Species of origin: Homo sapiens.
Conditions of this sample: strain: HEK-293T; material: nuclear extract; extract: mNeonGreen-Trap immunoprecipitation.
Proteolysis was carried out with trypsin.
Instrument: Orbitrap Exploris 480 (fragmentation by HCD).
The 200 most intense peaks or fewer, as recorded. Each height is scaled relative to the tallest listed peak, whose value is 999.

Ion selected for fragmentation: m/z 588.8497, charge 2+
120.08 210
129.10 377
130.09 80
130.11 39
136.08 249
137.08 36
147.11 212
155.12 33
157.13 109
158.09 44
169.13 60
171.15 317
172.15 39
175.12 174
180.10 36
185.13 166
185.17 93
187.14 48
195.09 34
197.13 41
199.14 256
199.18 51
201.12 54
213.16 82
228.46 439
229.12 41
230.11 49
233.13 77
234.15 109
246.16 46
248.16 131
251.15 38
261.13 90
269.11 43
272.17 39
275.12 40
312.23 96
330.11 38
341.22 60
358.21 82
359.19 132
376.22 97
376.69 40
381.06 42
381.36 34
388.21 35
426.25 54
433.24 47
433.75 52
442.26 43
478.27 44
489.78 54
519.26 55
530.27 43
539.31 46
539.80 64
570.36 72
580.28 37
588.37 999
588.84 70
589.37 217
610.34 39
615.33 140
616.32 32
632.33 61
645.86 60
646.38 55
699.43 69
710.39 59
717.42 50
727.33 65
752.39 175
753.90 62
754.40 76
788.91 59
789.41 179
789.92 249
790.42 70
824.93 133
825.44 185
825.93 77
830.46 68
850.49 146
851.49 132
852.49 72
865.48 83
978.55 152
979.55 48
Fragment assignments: 129.10 is y(1)-H2O, 130.09 is y(1)-NH3, 130.11 is y(1)-H2O iso1, 147.11 is y(1), 171.15 is a(2), 172.15 is a(2) iso1, 199.14 is b(2), 234.15 is y(2), 312.23 is b(3), 376.69 is y(6)^2, 433.24 is y(7)^2, 478.27 is y(4), 489.78 is y(8)^2, 539.31 is y(9)^2, 615.33 is y(5), 699.43 is b(6), 752.39 is y(6), 830.46 is b(7), 865.48 is y(7), 978.55 is y(8), 979.55 is y(8) iso1
Ranked matches:
1. VVILHHMLSK [near certain]
Modified residues: none
Molecular formula: C54H93N15O12S
Error: -0.0 ppm
Intensity explained: 27%
From protein: RNA cytidine acetyltransferase (NAT10, Q9H0A0)
Location: 37-46
Precursor neutral mass: 1175.685 Da